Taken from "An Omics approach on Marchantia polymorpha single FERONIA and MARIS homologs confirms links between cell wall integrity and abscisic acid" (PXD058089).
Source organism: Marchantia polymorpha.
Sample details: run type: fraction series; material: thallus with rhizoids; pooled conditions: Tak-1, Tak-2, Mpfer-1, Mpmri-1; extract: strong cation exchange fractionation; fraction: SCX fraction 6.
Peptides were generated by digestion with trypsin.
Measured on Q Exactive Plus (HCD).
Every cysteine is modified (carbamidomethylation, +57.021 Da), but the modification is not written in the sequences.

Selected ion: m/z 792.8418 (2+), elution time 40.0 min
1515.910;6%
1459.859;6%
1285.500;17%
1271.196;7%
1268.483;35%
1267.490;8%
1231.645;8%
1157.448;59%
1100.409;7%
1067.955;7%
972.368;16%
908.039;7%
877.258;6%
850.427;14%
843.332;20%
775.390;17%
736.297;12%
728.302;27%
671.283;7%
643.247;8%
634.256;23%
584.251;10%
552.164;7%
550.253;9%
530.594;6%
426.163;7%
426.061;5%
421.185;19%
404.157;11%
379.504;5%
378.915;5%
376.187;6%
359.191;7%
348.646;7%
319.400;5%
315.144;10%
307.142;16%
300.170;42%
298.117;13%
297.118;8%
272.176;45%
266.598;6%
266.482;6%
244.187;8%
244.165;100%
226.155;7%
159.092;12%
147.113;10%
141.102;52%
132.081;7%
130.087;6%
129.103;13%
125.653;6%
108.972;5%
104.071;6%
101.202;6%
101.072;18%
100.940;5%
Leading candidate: IWQGQEDGSYNCK (0.99)
Molecular formula: C67H97N19O24S | Error: +1.0 ppm | Bond coverage: 11 of 12 | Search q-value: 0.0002 | Species: Marchantia polymorpha | Neutral mass: 1583.669 Da | Residues the ladder does not order: G4-Q5
Fragment annotation: 101.072 is immonium Q; 129.103 is y1-H2O; 130.087 is y1-NH3; 147.113 is y1; 159.092 is immonium W; 272.176 is a2; 300.170 is b2; 307.142 is y2; 315.144 is int. WQ; 404.157 is y3-NH3; 421.185 is y3; 584.251 is y4; 634.256 is y11-H2O^2; 671.283 is y5; 728.302 is y6; 736.297 is y12^2; 843.332 is y7; 972.368 is y8; 1157.448 is y10; 1267.490 is y11-H2O; 1268.483 is y11-NH3; 1285.500 is y11